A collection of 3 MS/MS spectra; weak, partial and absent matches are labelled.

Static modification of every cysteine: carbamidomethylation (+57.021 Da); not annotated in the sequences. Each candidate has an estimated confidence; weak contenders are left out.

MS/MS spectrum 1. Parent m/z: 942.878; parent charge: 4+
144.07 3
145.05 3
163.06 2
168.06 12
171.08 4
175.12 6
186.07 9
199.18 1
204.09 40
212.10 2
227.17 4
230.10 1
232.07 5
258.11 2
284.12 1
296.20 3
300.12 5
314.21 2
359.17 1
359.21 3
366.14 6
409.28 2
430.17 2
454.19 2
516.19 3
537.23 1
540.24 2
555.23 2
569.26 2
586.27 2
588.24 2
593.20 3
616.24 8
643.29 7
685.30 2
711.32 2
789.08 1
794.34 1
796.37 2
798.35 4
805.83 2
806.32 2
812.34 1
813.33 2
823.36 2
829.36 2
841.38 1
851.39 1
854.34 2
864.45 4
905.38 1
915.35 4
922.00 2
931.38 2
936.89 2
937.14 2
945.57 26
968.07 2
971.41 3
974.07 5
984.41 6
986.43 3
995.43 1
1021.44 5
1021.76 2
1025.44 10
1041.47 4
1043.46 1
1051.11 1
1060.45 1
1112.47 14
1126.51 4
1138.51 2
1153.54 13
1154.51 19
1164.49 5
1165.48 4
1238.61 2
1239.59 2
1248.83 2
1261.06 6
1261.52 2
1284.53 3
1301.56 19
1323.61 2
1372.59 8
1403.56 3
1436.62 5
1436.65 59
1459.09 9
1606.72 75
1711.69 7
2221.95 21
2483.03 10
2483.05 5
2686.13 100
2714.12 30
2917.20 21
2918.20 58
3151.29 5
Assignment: CAPNFWNLTSGHGCQPCACHPSR with an N-glycan of about 1054 Da, composition not settled [fairly high]
Interpreted peaks: 144.07 (ox HexNAc fragment), 168.06 (ox HexNAc-2H2O), 175.12 (y1), 186.07 (ox HexNAc-H2O), 204.09 (ox HexNAc), 232.07 (b2), 359.21 (y3), 366.14 (ox HexHexNAc), 805.83 (y14²⁺), 905.38 (b16-H2O²⁺), 984.41 (y8), 986.43 (b8-NH3), 1112.47 (y9), 1261.52 (b22-H2O²⁺), 1459.09 (Y1²⁺), 1711.69 (y15), 2483.05 (y21), 2714.12 (Y0), 2917.20 (Y1), 2918.20 (Y1 M+1)

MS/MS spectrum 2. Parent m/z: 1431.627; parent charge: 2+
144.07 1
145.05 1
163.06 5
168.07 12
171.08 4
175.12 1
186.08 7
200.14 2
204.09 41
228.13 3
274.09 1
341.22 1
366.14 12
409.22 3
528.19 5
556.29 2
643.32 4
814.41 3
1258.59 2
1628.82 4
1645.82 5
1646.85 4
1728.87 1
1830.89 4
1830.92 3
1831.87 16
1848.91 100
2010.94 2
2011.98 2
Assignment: QVLSYGQN(HexNAc2Hex5)LSFSFR [fairly high]
Mods: an N-glycan of composition HexNAc2Hex5 on N8 | Chemical formula: C121H188N22O57 | Explained intensity: 80% | Backbone bonds with an ion: 6 of 13 | Source protein: Laminin subunit gamma-1 (LAMC1, P11047)
Interpreted peaks: 144.07 (ox HexNAc fragment), 168.07 (ox HexNAc-2H2O), 175.12 (y1), 186.08 (ox HexNAc-H2O), 200.14 (a2), 204.09 (ox HexNAc), 228.13 (b2), 341.22 (b3), 366.14 (ox HexHexNAc), 409.22 (y3), 528.19 (ox Hex2HexNAc), 556.29 (y4), 643.32 (y5), 1645.82 (Y0), 1848.91 (Y1)

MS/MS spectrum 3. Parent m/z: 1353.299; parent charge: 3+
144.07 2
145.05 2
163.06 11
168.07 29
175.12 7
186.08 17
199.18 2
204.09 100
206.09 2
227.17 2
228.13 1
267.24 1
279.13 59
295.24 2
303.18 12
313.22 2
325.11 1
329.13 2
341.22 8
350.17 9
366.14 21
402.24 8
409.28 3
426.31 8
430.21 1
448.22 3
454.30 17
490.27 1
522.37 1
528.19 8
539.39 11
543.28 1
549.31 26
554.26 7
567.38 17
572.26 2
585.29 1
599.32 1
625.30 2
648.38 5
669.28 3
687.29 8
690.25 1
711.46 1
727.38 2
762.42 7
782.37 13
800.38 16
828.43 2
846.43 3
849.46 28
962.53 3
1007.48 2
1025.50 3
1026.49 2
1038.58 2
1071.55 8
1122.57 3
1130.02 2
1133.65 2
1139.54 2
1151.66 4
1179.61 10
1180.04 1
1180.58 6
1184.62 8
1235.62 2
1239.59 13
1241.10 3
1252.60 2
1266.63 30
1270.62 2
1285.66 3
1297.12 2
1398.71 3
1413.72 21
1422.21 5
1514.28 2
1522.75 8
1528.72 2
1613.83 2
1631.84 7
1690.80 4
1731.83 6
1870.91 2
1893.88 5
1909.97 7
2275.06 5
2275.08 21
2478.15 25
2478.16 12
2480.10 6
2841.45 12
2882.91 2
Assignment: none found

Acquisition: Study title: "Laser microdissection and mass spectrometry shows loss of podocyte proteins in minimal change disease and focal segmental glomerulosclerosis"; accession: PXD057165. The specimen is from Homo sapiens. FFPE kidney sections on PEN slides, deparaffinized; glomeruli laser-microdissected; proteins extracted by heating at 98°C in Tris/zwittergent, reduced with TCEP, alkylated with iodoacetamide, digested with trypsin/LysC; label-free LC-MS/MS on Q Exactive. Protein cleavage by trypsin. Spectra were acquired on Q Exactive.